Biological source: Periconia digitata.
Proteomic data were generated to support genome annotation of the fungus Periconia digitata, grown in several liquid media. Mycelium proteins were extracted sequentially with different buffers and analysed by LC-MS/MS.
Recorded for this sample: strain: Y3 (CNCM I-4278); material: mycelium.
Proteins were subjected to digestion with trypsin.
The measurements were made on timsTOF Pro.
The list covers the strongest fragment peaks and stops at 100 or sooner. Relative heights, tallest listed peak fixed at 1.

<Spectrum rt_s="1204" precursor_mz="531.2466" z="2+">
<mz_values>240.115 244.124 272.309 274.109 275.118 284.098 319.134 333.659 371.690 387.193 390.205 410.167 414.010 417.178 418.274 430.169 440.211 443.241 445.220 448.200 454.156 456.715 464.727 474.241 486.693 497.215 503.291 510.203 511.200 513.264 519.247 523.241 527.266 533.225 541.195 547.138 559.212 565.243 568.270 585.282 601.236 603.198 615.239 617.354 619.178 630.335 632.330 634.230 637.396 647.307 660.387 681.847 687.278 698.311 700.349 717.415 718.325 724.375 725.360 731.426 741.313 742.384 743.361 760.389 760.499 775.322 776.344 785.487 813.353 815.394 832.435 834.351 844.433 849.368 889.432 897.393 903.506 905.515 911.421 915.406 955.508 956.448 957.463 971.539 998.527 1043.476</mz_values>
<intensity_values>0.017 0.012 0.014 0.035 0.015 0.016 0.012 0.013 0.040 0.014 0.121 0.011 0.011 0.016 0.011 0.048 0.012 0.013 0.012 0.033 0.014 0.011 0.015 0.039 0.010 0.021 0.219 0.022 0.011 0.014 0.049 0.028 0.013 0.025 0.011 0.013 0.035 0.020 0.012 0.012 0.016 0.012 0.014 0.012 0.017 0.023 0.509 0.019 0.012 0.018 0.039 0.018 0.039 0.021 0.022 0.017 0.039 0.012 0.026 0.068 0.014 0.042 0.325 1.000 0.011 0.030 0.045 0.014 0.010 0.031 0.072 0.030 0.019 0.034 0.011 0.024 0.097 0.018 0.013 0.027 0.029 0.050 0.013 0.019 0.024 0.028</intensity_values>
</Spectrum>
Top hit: DWQELSQR [0.99]
Error: -14.2 ppm | Explained intensity: 59% | Bond coverage: 4 of 7 | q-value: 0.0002 | Protein: Glutamate synthase [NADH] (PDIGIT_LOCUS4190, A0A9W4UBD5) | Species: Periconia digitata | Measured neutral mass: 1060.479 Da
Matched peaks: y6 at 760.389; y5 at 632.330; y6-NH3 at 743.361; y4 at 503.291; y3 at 390.205; b3 at 430.169; y6-H2O at 742.384; y6-H2O 2+ at 371.690; b4 at 559.212; b2-H2O at 284.098; y7-H2O 2+ at 464.727; b6-H2O at 741.313; b4-H2O at 541.195